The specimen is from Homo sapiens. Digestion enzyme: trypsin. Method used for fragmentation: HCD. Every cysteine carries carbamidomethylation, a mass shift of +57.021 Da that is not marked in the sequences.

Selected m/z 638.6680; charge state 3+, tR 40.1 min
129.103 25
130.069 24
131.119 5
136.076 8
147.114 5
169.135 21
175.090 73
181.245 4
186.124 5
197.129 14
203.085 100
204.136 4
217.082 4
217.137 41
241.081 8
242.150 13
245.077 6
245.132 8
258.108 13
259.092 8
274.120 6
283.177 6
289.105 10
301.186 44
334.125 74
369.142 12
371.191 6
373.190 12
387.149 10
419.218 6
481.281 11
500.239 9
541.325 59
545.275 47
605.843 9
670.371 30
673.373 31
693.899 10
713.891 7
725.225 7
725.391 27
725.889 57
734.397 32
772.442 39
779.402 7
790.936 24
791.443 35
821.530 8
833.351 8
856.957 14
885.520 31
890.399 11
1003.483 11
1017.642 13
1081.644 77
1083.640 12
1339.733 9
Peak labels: 147.114 -> y1, 204.136 -> y2, 301.186 -> y3, 545.275 -> y5, 673.373 -> y6, 772.442 -> y7, 885.520 -> y8, 1081.644 -> y10, 541.325 -> y10(2+), 605.843 -> y11(2+), 1339.733 -> y12, 670.371 -> y12(2+), 734.397 -> y13(2+), 790.936 -> y14(2+), 203.085 -> b2, 334.125 -> b3, 833.351 -> b7, 129.103 -> y1-H2O, 186.124 -> y2-H2O, 283.177 -> y3-H2O, 821.530 -> y8-CH4SO, 1017.642 -> y10-CH4SO, 725.889 -> y13-NH3(2+), 725.391 -> b13-NH3(2+), 175.090 -> a2, 169.135 -> internal PV-CO, 197.129 -> internal PV, 217.137 -> internal ML-CO, 241.081 -> internal EE-H2O, 242.150 -> internal LQ, 245.132 -> internal ML, 258.108 -> internal QE, 259.092 -> internal EE, 369.142 -> internal QEE-H2O, 371.191 -> internal LQE, 373.190 -> internal MLQ, 387.149 -> internal QEE, 500.239 -> internal LQEE, 791.443 -> y14(2+) 13C
Top hit: MAMLQEEPVIVKPM(ox)PGK
Confidence: near certain
Mods: oxidation on M14
Chemical formula: C84H144N20O24S3
Calculated mass: 1912.9824 Da
Precursor error: -0.1 ppm
Intensity explained: 86%
Precursor neutral mass: 1912.982 Da